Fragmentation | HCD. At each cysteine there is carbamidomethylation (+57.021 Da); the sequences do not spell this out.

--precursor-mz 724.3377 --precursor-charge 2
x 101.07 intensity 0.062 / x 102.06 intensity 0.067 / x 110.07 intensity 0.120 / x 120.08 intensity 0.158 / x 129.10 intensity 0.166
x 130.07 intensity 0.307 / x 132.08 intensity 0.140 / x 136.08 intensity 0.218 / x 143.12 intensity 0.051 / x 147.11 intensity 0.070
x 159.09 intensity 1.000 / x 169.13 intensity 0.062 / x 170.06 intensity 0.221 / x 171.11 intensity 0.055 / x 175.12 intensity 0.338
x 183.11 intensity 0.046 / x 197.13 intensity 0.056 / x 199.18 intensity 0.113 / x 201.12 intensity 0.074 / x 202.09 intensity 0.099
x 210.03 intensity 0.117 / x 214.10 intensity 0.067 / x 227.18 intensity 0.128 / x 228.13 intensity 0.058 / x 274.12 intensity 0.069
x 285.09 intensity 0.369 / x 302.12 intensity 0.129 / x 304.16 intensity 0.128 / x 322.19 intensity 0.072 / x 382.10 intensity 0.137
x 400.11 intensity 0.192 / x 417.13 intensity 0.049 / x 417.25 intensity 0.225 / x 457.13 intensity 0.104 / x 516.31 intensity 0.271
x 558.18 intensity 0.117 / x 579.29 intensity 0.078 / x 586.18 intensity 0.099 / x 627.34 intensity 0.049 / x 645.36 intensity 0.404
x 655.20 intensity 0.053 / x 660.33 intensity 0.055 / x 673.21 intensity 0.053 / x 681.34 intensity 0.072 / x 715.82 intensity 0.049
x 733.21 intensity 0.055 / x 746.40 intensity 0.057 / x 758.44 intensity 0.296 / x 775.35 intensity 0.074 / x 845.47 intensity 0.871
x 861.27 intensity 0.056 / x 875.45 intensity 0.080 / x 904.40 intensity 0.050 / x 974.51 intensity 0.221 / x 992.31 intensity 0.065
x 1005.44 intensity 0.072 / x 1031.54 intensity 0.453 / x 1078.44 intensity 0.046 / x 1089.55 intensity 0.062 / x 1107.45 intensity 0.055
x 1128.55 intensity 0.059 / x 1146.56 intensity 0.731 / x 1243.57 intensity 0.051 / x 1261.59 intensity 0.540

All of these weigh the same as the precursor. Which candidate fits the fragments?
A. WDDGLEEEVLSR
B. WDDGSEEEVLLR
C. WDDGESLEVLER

WDDGESLEVLER, listed as C. Series b and y, matched ions: 7 for A, 8 for B and 12 for C.

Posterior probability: 0.99
Fragment assignments:
175.12 → y1
304.16 → y2
417.25 → y3
516.31 → y4
645.36 → y5
758.44 → y6
845.47 → y7
974.51 → y8
1031.54 → y9
1146.56 → y10
1261.59 → y11
302.12 → b2
627.34 → y5-H2O
1128.55 → y10-H2O
1243.57 → y11-H2O
274.12 → a2
715.82 → prec-NH3 2+
183.11 → internal-SL-H2O
201.12 → internal-SL
102.06 → E immonium
159.09 → W immonium